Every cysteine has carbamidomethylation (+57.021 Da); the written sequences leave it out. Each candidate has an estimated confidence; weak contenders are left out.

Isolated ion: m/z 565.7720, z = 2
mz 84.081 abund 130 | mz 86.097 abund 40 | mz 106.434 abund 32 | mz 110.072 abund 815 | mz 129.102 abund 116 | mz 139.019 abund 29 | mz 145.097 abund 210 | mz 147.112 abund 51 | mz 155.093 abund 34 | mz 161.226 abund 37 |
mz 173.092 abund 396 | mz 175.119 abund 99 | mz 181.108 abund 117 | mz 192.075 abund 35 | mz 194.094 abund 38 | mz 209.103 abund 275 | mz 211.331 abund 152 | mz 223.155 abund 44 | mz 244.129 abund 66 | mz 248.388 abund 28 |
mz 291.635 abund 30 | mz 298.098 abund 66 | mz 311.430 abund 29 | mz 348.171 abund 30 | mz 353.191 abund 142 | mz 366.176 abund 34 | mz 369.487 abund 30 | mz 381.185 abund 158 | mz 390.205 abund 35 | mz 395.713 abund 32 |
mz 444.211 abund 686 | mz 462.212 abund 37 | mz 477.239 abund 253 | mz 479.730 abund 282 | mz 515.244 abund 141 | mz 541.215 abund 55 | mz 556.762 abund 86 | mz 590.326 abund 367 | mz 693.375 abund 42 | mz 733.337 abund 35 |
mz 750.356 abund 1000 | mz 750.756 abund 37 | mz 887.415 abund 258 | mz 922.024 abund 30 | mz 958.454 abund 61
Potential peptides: {"TAAHCISNTR": "99%"}
Chemical formula: C44H75N17O16S
Calculated monoisotopic mass: 1129.5298 Da
Mass error: -0.3 ppm
Neutral mass: 1129.529 Da
Peptide ends: one end was not made by the enzyme
What each peak is:
175.119,y1
477.239,y4
590.326,y5
750.356,y6
887.415,y7
444.211,y7 2+
958.454,y8
479.730,y8 2+
515.244,y9 2+
173.092,b2
244.129,b3
381.185,b4
541.215,b5
733.337,y6-NH3
145.097,a2
353.191,a4
556.762,p-H2O 2+
181.108,int. AH-CO
209.103,int. AH
298.098,int. HC
86.097,imm. L/I
110.072,imm. H

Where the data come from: The study compares short-read, long-read and hybrid metagenomic assemblies for gene and protein prediction. For one human fecal sample from a healthy volunteer, metatranscriptomic and metaproteomic data were used to check the metagenome-based protein predictions. The single metaproteomic run is searched against the predicted protein databases. The sample: organism: human gut metagenome; material: feces; clinical group: healthy; extract: protein fraction from sequential DNA/RNA/protein extraction, in-gel tryptic digest. Peptides were generated by digestion with trypsin. Instrument of acquisition: Q Exactive HF.